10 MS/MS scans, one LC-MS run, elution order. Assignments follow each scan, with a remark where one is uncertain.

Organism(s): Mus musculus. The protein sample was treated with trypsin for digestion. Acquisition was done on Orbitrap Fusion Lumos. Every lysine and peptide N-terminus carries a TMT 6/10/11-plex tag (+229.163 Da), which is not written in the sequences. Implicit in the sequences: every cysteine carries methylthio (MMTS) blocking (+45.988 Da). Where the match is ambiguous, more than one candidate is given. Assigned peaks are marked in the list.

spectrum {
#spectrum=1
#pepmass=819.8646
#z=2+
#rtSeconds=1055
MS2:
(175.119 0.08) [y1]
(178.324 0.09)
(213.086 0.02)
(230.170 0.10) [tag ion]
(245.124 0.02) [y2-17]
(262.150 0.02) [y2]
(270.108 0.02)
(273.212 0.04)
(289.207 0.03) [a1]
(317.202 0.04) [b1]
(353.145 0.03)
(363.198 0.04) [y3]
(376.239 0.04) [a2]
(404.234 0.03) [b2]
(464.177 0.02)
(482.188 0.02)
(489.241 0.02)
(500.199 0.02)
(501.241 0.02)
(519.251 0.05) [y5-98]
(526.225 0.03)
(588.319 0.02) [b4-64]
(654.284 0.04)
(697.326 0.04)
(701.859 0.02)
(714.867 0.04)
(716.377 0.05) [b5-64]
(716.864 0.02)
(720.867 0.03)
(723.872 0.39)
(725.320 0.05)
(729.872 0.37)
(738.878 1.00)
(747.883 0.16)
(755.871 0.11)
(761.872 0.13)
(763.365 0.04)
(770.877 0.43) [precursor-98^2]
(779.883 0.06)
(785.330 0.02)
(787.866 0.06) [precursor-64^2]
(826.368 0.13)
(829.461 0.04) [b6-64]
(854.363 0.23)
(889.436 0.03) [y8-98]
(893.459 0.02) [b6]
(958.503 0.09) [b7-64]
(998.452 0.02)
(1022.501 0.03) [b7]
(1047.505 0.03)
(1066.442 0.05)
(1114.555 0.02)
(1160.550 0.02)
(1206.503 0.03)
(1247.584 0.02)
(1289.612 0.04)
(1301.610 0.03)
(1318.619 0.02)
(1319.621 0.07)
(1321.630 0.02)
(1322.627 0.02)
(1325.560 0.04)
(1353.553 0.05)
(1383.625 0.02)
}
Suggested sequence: SSM[Oxidation]TQLES[Phospho]STSR
Match confidence: 60%
Close rivals: SSM[Oxidation]TQLESS[Phospho]TSR (prob. 35%)
These differ only in where the modification sits.

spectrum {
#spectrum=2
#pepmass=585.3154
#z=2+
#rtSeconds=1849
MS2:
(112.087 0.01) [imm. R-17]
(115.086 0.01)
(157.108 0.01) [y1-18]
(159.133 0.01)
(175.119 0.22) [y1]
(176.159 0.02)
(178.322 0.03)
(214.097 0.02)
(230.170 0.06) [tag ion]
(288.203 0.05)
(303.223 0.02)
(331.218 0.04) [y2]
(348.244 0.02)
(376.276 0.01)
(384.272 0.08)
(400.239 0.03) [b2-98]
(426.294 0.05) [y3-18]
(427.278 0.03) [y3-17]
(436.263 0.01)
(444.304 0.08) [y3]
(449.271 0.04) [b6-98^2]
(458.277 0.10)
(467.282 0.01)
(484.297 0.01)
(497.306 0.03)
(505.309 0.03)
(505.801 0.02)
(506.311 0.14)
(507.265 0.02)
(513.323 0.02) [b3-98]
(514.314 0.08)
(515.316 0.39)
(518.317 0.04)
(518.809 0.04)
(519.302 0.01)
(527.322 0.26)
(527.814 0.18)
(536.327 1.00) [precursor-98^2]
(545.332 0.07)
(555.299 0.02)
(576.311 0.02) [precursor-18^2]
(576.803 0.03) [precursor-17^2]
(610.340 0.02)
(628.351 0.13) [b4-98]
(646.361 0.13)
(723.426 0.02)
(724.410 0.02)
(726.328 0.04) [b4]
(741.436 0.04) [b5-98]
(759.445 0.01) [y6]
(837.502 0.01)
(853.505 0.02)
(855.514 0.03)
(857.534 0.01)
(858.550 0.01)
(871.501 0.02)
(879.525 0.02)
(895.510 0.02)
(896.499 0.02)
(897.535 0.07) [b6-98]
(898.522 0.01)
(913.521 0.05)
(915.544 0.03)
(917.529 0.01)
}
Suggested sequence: T[Phospho]SLDLRR
Match confidence: 65%
Close rivals: TS[Phospho]LDLRR (prob. 30%)
These differ only in where the modification sits.

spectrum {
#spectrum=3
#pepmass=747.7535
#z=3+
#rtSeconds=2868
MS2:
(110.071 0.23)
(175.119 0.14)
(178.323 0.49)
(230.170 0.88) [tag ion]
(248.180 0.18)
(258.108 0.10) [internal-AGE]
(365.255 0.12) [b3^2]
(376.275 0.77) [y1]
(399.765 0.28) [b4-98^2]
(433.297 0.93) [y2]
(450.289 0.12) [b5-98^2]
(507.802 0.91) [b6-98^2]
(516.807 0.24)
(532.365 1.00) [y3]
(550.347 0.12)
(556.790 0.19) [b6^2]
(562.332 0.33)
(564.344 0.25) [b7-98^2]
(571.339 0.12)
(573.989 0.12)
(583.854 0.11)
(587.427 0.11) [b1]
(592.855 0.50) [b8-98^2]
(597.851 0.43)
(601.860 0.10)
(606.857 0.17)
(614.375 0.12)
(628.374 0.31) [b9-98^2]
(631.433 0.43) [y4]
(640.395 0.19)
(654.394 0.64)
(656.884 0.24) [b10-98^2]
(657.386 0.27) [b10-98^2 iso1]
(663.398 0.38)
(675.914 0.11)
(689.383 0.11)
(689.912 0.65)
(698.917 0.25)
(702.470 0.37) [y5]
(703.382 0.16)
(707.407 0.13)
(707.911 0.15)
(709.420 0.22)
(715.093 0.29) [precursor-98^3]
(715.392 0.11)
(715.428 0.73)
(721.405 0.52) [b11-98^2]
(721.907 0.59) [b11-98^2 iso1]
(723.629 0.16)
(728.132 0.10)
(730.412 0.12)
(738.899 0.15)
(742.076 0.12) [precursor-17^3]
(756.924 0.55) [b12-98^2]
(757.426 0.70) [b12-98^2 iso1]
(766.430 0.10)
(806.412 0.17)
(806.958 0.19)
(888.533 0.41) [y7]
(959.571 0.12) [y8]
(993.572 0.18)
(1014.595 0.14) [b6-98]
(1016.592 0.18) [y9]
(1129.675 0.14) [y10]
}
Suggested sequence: KAAS[Phospho]TDLGAGEAVVGK
Match confidence: 95%
Backbone bonds with an ion: 11 of 15

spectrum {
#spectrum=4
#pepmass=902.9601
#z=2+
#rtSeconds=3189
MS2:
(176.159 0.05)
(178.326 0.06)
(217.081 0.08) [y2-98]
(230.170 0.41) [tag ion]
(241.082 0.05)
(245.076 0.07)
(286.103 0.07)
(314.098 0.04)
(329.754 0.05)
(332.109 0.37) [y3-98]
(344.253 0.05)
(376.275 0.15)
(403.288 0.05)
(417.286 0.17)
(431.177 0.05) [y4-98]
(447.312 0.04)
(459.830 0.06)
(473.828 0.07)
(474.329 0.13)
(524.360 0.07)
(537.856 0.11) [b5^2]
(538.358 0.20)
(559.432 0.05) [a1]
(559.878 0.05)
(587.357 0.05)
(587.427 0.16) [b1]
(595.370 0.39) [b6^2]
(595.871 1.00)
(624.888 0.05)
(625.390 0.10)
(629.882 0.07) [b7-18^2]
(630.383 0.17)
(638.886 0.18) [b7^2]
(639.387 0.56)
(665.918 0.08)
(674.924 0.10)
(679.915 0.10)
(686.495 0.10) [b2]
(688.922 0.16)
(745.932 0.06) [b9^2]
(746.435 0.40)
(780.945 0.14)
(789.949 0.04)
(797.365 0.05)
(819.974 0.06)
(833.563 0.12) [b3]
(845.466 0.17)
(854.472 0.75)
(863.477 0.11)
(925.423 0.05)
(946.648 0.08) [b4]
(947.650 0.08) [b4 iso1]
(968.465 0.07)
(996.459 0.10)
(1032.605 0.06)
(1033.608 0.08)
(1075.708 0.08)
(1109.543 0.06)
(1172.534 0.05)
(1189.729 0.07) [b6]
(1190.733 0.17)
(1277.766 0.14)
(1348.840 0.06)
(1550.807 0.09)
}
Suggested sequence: KVFLQDSVDS[Phospho]E
Match confidence: 99%
Backbone bonds with an ion: 8 of 10

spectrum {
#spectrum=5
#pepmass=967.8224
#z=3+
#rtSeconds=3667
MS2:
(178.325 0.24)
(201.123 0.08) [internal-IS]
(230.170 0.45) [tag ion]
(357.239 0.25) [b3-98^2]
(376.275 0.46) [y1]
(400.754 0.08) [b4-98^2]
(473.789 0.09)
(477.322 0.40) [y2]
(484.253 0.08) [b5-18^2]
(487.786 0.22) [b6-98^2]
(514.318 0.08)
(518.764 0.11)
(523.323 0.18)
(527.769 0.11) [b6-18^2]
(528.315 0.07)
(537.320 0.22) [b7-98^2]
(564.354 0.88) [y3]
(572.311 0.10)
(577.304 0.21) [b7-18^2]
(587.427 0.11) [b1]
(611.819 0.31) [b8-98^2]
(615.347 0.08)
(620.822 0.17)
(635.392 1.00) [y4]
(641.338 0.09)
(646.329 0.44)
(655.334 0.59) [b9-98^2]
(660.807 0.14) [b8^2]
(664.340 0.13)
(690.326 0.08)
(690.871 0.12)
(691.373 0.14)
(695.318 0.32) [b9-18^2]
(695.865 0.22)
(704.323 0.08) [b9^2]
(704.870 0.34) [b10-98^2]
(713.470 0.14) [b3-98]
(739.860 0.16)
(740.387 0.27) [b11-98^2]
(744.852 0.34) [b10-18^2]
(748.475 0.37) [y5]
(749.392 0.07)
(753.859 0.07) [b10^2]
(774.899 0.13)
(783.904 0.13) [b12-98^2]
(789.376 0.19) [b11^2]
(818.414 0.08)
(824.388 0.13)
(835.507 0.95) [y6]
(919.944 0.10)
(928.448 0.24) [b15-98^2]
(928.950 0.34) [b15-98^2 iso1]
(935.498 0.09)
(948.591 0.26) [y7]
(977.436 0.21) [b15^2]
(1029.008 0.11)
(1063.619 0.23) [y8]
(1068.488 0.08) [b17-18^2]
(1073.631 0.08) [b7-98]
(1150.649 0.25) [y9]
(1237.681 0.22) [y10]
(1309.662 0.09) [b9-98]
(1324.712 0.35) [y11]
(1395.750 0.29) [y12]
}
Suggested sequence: KGS[Phospho]SSSVCSVASSSDISLASTK
Match confidence: 90%
Close rivals: KGSS[Phospho]SSVCSVASSSDISLASTK (prob. 5%)
These differ only in where the modification sits.
Backbone bonds with an ion: 15 of 21

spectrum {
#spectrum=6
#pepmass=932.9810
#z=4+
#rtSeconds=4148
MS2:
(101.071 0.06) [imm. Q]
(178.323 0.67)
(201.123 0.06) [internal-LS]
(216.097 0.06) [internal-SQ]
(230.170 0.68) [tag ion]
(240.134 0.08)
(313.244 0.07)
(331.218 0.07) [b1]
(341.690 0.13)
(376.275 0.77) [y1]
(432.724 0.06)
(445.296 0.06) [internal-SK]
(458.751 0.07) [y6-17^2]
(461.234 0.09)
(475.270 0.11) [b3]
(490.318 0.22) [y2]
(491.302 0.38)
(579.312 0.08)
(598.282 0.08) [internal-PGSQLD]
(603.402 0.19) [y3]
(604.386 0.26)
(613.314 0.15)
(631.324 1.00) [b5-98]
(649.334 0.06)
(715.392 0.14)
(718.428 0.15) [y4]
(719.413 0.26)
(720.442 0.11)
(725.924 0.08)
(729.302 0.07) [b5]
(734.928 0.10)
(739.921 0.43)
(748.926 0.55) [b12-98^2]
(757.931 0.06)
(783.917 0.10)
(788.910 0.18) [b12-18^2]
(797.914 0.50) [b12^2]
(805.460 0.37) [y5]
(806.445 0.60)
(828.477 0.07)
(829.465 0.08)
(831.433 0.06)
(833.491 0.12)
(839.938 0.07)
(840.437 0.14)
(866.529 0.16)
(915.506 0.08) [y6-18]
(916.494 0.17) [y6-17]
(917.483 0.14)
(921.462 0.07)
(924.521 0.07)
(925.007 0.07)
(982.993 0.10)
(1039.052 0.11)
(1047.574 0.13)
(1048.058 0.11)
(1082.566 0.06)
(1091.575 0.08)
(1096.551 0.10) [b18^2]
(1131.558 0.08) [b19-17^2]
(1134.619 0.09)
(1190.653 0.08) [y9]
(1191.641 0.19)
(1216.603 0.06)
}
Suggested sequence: TGSSS[Phospho]PPGGLSKPGSQLDSM[Oxidation]LGSLQSDLNK
Match confidence: 55%
Close rivals: TGSS[Phospho]SPPGGLSKPGSQLDSM[Oxidation]LGSLQSDLNK (prob. 35%)
These differ only in where the modification sits.

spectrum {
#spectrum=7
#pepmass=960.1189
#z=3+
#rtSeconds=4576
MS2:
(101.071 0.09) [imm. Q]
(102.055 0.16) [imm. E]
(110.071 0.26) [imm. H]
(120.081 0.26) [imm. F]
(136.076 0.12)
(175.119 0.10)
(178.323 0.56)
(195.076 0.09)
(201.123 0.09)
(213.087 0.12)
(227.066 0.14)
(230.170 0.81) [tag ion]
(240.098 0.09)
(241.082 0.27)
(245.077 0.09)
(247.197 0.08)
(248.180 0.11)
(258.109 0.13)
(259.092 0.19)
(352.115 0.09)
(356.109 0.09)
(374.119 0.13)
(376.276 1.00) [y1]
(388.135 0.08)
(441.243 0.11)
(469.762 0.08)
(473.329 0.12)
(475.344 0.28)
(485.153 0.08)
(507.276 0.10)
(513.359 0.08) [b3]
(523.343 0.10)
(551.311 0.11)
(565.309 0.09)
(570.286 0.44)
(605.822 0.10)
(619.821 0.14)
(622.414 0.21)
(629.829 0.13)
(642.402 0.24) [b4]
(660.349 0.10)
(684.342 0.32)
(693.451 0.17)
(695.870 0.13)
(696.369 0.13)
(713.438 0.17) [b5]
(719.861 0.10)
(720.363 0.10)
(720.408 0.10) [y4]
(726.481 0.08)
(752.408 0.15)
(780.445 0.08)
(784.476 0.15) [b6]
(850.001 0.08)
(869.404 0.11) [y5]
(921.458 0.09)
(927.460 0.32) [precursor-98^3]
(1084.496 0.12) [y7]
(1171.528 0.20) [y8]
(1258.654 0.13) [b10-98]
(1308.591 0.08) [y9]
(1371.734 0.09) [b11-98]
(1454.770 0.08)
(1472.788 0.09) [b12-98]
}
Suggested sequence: GILEAAFS[Phospho]EELTHSTNCTQDK
Match confidence: 99%
Backbone bonds with an ion: 10 of 20

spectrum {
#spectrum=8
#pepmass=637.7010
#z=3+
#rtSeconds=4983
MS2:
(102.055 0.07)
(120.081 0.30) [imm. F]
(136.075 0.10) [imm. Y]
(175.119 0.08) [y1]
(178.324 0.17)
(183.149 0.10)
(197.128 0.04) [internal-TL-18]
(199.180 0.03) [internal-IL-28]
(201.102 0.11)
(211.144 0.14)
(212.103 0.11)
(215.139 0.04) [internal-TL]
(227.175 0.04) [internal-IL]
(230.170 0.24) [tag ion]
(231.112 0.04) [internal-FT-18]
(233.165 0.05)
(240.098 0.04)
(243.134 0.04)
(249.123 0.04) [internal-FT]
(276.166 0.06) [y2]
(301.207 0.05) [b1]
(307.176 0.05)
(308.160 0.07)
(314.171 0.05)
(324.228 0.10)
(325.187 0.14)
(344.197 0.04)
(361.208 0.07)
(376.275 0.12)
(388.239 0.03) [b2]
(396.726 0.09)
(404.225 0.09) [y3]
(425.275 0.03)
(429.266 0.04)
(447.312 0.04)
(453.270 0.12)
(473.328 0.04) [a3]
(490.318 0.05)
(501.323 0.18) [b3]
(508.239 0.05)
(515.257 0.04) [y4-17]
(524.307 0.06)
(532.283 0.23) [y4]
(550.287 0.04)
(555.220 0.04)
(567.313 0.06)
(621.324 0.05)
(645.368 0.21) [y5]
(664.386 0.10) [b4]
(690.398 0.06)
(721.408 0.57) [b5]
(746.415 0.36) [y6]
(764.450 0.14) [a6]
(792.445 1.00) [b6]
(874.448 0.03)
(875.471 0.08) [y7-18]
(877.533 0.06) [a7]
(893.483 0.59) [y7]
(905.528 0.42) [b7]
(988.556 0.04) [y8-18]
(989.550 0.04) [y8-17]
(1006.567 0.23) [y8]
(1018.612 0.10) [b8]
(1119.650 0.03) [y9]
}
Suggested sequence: ASLYGAILFTLQQTR
Match confidence: 99%
Backbone bonds with an ion: 14 of 14

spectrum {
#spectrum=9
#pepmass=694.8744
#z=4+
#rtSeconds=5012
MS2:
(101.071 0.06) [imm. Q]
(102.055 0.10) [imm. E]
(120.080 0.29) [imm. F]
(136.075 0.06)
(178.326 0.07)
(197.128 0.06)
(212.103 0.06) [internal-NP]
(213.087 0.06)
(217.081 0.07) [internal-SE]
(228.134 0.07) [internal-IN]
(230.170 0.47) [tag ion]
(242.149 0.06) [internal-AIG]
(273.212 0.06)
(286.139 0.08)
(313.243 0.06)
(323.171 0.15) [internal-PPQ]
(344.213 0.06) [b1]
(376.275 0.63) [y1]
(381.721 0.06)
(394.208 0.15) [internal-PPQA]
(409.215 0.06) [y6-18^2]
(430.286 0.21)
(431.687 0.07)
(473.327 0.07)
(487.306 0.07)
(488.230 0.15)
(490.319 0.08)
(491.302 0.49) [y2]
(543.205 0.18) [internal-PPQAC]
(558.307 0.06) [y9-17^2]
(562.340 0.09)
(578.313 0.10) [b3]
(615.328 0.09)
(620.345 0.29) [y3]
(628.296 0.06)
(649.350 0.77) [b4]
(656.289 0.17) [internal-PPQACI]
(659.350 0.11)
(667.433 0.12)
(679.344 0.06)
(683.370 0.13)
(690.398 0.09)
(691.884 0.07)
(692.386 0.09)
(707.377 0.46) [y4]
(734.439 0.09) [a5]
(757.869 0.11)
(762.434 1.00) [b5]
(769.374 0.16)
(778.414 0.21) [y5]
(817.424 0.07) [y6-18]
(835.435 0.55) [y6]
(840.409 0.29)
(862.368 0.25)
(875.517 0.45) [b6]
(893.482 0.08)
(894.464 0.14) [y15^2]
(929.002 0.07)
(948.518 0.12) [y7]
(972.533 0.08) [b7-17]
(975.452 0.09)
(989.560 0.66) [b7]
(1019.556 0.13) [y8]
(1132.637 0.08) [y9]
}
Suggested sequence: NFSAIINPPQACILAIGASEDK
Match confidence: 99%
Backbone bonds with an ion: 15 of 21

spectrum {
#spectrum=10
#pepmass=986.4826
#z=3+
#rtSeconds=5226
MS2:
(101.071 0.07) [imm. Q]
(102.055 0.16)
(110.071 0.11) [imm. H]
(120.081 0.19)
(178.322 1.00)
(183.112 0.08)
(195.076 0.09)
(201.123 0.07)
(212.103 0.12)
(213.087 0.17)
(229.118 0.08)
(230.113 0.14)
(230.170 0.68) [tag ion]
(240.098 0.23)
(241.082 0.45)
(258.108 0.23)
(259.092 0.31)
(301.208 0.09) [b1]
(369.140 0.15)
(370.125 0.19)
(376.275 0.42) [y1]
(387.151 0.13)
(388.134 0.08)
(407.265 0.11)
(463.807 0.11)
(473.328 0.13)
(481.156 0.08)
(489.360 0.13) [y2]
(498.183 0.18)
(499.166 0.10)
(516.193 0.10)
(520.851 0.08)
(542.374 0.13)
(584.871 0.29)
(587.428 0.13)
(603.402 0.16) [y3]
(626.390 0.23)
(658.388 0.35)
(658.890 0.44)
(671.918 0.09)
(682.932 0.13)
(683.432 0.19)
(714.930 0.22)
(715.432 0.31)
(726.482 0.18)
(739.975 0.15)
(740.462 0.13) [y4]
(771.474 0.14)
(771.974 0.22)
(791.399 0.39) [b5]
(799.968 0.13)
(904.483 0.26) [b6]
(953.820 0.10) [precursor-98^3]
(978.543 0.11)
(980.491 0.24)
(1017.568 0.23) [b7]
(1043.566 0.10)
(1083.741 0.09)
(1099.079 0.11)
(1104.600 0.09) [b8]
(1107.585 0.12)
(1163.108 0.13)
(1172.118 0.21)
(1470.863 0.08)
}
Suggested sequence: ALCLDLLSLS[Phospho]AACDALDQHNLK
Match confidence: 85%
Backbone bonds with an ion: 9 of 21